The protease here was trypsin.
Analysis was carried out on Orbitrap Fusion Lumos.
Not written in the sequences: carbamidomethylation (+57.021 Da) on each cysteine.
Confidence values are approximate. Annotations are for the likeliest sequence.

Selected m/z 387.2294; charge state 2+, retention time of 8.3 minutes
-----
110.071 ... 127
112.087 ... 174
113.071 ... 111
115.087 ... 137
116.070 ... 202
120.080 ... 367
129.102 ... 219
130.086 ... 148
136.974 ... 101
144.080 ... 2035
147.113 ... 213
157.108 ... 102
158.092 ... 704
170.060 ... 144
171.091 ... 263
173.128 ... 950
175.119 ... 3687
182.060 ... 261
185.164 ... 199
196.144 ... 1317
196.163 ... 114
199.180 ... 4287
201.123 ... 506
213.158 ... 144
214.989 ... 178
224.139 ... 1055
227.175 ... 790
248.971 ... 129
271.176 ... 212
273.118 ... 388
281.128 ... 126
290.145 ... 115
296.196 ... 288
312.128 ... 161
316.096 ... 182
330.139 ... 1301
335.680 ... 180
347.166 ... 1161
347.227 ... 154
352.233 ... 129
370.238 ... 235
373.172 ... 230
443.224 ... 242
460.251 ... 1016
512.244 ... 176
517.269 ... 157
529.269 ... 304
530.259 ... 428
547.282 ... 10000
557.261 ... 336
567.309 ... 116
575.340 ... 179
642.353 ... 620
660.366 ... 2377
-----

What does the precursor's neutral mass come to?
Subtract 1.00728 from the m/z and multiply the result by 2: 772.444 Da.

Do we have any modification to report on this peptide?
No, none to report.

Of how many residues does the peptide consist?
Length: 7 residues.

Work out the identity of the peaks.
- 175.12: y1
- 290.15: y2
- 347.17: y3
- 460.25: y4
- 547.28: y5
- 660.37: y6
- 227.18: b2
- 157.11: y1-H2O
- 158.09: y1-NH3
- 273.12: y2-NH3
- 330.14: y3-NH3
- 443.22: y4-NH3
- 529.27: y5-H2O
- 530.26: y5-NH3
- 642.35: y6-H2O
- 296.20: b3-H2O
- 199.18: a2
- 173.13: internal LS-CO
- 201.12: internal LS
- 373.17: internal SLGD
- 112.09: imm R-NH3

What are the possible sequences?
* LLSLGDR	0.99

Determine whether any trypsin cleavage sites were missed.
No missed cleavages.

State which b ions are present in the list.
b2.